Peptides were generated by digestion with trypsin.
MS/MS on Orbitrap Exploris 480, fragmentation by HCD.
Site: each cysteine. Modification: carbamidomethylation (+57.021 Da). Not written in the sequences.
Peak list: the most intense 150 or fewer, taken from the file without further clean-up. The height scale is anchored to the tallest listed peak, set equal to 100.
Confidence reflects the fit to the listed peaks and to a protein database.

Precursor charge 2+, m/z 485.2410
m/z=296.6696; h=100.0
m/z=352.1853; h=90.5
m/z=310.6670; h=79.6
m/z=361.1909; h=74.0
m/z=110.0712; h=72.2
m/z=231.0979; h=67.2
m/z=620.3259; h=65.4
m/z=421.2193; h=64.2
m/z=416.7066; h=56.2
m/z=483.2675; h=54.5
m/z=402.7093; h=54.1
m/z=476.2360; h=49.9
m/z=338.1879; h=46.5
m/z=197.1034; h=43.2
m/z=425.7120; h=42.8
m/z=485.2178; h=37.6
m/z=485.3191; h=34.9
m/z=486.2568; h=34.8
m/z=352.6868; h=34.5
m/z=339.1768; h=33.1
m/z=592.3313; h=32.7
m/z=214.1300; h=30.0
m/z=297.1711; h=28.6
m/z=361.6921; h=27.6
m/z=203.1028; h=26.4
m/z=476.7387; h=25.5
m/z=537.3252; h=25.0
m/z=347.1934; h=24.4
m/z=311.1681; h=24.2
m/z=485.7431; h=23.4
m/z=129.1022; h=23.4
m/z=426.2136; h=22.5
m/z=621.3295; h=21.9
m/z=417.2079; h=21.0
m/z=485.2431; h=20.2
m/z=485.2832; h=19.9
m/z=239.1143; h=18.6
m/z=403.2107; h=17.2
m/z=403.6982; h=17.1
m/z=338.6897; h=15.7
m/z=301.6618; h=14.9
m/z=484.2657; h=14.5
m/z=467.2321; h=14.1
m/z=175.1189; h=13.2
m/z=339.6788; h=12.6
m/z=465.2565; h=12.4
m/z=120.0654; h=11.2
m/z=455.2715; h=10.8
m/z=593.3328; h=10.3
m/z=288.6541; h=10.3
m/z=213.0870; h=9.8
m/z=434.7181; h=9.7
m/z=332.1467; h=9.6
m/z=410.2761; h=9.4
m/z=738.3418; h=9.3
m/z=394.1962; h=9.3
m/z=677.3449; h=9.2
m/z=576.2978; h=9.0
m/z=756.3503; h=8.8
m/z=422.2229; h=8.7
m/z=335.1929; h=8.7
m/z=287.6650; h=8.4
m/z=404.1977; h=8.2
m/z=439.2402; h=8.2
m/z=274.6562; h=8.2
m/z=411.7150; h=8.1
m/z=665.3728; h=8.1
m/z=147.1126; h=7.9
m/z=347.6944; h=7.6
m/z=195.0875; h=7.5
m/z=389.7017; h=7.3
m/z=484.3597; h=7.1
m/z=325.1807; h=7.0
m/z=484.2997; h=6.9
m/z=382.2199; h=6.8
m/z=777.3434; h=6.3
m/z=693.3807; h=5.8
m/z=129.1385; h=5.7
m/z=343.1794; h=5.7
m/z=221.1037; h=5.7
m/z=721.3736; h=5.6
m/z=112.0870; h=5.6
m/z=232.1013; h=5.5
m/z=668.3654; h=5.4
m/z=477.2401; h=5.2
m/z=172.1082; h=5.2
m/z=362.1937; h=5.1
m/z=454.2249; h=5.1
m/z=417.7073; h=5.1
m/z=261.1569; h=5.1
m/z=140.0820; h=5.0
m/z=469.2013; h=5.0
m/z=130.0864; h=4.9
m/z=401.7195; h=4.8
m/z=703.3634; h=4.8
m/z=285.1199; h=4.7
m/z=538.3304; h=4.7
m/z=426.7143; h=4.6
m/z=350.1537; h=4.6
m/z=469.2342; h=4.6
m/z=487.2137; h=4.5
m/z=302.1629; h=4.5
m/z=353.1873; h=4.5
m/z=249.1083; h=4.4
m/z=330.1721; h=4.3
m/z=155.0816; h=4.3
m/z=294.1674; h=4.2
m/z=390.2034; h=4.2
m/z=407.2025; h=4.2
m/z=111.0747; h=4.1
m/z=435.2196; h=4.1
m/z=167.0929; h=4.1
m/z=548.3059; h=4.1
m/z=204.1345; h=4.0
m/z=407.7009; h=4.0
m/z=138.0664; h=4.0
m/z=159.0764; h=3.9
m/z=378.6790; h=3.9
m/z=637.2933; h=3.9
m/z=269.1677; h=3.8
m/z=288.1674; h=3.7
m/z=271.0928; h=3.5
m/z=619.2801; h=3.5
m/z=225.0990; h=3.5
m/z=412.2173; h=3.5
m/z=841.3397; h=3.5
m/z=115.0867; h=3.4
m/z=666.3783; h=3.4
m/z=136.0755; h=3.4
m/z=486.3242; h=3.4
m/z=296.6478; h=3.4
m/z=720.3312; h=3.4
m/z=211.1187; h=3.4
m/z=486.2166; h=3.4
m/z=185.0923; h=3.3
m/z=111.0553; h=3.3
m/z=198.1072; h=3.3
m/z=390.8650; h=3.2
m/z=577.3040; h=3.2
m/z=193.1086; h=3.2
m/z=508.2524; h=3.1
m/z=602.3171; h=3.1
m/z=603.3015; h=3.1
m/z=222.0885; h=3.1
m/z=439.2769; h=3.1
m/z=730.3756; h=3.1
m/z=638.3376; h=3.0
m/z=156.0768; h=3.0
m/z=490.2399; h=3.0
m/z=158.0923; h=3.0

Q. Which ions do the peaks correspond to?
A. y1+ +T (120.07), y2+ +E (249.11), y3+ +T (350.15), y4+ +H (487.21), y7+ +PAT (756.35), y7++ (378.68), b2+ +GR (214.13), b4+ +PA (382.22), b5+ +T (483.27), b6+ +H (620.33), b6++ (310.67), b7+ +T (721.37), b7++ (361.19), b8++ +E (425.71), y2-H2O+ (231.10), y3-H2O+ (332.15), y4-H2O+ (469.20), y7-H2O+ (738.34), b2-NH3+ (197.10), b5-H2O+ (465.26), b6-H2O+ (602.32), b6-NH3+ (603.30), b6-H2O++ (301.66), b7-H2O+ (703.36), b7-H2O++ (352.19), b8-H2O++ (416.71), a5+ (455.27), a6+ (592.33), a7+ (693.38), prec-H2O++ (476.24), prec++ (485.24), internal TH-CO (211.12), internal TH-H2O (221.10), internal TH (239.11), internal PATH (407.20), internal PATHT (508.25), internal PATHTE (637.29), immonium H (110.07), immonium R-NH3 (112.09), immonium H isotope (111.07), b2-NH3+ isotope (198.11), y2-H2O+ isotope (232.10), b6-H2O++ isotope (302.16), b6++ isotope (311.17), b7-H2O++ isotope (352.69), b7-H2O++ 2nd isotope (353.19), b7++ isotope (361.69), b7++ 2nd isotope (362.19), b8-H2O++ isotope (417.21), b8-H2O++ 2nd isotope (417.71), b8++ isotope (426.21), b8++ 2nd isotope (426.71), prec-H2O++ isotope (476.74), prec-H2O++ 2nd isotope (477.24), prec++ isotope (485.74), a6+ isotope (593.33), b6+ isotope (621.33)

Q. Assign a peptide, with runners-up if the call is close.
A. GRPATHTET
Conf.: 99%

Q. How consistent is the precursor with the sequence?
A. Calculated m/z 485.2411 implies an error of -0.1 ppm.

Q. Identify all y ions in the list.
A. y1, y2, y3, y4 and y7.